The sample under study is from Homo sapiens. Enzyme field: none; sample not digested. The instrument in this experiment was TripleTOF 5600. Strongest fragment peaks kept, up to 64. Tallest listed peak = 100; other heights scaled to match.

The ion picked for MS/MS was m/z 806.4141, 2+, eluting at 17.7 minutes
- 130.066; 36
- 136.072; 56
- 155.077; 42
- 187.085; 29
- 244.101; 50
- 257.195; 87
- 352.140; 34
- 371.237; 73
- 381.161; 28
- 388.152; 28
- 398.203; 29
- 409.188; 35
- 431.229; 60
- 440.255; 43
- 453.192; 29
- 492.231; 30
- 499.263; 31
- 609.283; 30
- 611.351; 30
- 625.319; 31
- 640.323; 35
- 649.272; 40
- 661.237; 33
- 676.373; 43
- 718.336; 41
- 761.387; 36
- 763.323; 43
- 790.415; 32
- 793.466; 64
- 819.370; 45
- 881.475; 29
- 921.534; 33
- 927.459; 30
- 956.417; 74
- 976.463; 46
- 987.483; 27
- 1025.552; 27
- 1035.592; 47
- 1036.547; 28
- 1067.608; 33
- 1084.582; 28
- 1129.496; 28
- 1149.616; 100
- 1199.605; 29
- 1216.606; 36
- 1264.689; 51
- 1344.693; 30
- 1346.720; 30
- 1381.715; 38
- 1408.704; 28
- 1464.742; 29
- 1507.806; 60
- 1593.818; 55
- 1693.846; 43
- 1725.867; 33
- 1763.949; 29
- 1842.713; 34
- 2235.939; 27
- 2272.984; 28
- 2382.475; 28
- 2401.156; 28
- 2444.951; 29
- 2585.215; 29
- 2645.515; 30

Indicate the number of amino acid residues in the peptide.
It contains 15 residues.

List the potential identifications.
GPLKFLHQDIDSGQG
Estimated confidence: 0.99

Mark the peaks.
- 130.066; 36 [?]
- 136.072; 56 [?]
- 155.077; 42 [b2]
- 187.085; 29 [?]
- 244.101; 50 [y3-NH3]
- 257.195; 87 [?]
- 352.140; 34 [?]
- 371.237; 73 [?]
- 381.161; 28 [int(HQD)]
- 388.152; 28 [int(DSGQ)]
- 398.203; 29 [?]
- 409.188; 35 [?]
- 431.229; 60 [?]
- 440.255; 43 [?]
- 453.192; 29 [?]
- 492.231; 30 [?]
- 499.263; 31 [?]
- 609.283; 30 [?]
- 611.351; 30 [?]
- 625.319; 31 [?]
- 640.323; 35 [?]
- 649.272; 40 [?]
- 661.237; 33 [?]
- 676.373; 43 [b12 2+]
- 718.336; 41 [?]
- 761.387; 36 [?]
- 763.323; 43 [?]
- 790.415; 32 [?]
- 793.466; 64 [b7]
- 819.370; 45 [y8]
- 881.475; 29 [?]
- 921.534; 33 [b8]
- 927.459; 30 [?]
- 956.417; 74 [y9]
- 976.463; 46 [?]
- 987.483; 27 [?]
- 1025.552; 27 [?]
- 1035.592; 47 [?]
- 1036.547; 28 [b9]
- 1067.608; 33 [?]
- 1084.582; 28 [?]
- 1129.496; 28 [?]
- 1149.616; 100 [b10]
- 1199.605; 29 [?]
- 1216.606; 36 [y11]
- 1264.689; 51 [b11]
- 1344.693; 30 [y12]
- 1346.720; 30 [?]
- 1381.715; 38 [?]
- 1408.704; 28 [b13]
- 1464.742; 29 [?]
- 1507.806; 60 [?]
- 1593.818; 55 [?]
- 1693.846; 43 [?]
- 1725.867; 33 [?]
- 1763.949; 29 [?]
- 1842.713; 34 [?]
- 2235.939; 27 [?]
- 2272.984; 28 [?]
- 2382.475; 28 [?]
- 2401.156; 28 [?]
- 2444.951; 29 [?]
- 2585.215; 29 [?]
- 2645.515; 30 [?]

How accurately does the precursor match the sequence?
The calculated m/z comes out at 806.4099, for an error of +5.2 ppm.

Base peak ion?
m/z 1149.616 corresponds to b10, i.e. the first 10 residues (GPLKFLHQDI), charge 1+.

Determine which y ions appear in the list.
y8, y9, y11 and y12.